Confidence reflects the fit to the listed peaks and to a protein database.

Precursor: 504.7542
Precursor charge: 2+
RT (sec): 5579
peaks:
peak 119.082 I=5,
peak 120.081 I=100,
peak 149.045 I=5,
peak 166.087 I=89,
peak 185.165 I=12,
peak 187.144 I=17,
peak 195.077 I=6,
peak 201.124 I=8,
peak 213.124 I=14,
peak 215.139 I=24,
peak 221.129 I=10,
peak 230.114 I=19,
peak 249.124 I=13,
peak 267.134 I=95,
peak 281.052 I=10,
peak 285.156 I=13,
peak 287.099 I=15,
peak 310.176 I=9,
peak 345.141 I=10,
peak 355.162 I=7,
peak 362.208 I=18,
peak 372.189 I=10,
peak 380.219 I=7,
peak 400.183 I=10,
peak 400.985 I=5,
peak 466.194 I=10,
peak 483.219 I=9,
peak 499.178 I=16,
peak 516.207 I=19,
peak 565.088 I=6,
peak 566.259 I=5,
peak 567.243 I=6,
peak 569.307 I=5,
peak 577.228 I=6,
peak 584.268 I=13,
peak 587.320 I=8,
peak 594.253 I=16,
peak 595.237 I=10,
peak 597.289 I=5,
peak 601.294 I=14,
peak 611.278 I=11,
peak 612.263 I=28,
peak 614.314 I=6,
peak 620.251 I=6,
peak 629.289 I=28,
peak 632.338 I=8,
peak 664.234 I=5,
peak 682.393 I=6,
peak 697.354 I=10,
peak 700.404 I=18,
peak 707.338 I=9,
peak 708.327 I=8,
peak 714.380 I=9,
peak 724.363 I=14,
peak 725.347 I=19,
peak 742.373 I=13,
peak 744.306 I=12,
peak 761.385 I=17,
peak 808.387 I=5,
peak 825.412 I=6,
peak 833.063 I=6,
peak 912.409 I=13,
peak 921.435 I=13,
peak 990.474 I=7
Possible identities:
* TQDNGILTF | 98%
Mods: none
Monoisotopic mass: 1007.4924 Da
Share of listed intensity explained: 65%
Bonds covered: 6 of 8
Residues the ladder does not order: T1-Q2, N4-G5
Assigned peaks: imm. F 120.08, y_1 166.09, int. LT-CO 187.14, int. LT 215.14, b_2 230.11, y_2-H2O 249.12, y_2 267.13, int. NGI 285.16, int. DNG 287.10, b_3 345.14, y_3-H2O 362.21, y_3 380.22, int. DNGI 400.18, b_5-NH3 499.18, b_5 516.21, a_6 601.29, b_6-H2O 611.28, b_6-NH3 612.26, b_6 629.29, a_7 714.38, b_7-H2O 724.36, b_7-NH3 725.35, b_7 742.37, y_7-H2O 761.39, b_8-H2O 825.41

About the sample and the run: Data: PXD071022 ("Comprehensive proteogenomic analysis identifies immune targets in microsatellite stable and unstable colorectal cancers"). Organism: Homo sapiens. Recorded for this sample: material: primary tumor tissue (colon); clinical group: colorectal adenocarcinoma; extract: HLA class I peptides (W6/32 immunoprecipitation). The peptides were measured without protease digestion. Instrument | Orbitrap Ascend.